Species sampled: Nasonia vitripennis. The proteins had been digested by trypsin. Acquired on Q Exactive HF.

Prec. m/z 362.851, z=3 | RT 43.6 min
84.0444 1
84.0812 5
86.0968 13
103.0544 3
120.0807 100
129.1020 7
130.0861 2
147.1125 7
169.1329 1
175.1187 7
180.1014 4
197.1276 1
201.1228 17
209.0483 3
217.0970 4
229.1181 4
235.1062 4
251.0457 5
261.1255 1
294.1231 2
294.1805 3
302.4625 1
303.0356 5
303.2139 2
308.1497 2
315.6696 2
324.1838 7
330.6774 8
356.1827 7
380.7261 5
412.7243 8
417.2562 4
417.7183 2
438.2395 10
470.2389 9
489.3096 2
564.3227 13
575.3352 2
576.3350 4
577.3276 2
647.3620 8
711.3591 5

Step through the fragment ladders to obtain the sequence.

For precursor m/z 362.851 and charge 3+: neutral mass 1085.531 Da.

Start at 19.018 (water plus a proton) and follow the y series from the C-terminus:
y1 175.1187: +156.1009 = R
y2 303.2139: +128.0952 = K
y3 417.2562: +114.0423 = N
y4 564.3227: +147.0665 = F
y5 711.3591: +147.0364 = M(+15.99)
Interval from the last y ion to the full peptide (MH+): 375.18 = a gap, left open

From these steps alone: {375.18}M[+15.9949]FNKR.

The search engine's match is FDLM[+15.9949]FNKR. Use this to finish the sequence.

375.18 = FDL (calculated 375.179)
The whole peptide comes to 1085.533 Da, against 1085.531 measured.

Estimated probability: 99%
Ions assigned:
84.0812	immonium K-NH3
86.0968	immonium L/I
120.0807	immonium F
175.1187	y1
201.1228	internal DL-CO
229.1181	internal DL
235.1062	a2
261.1255	internal LM[+15.9949]
303.2139	y2
324.1838	y5-CH4SO 2+
356.1827	y5 2+
380.7261	y6-CH4SO 2+
412.7243	y6 2+
417.2562	y3
438.2395	y7-CH4SO 2+
470.2389	y7 2+
564.3227	y4
647.3620	y5-CH4SO
711.3591	y5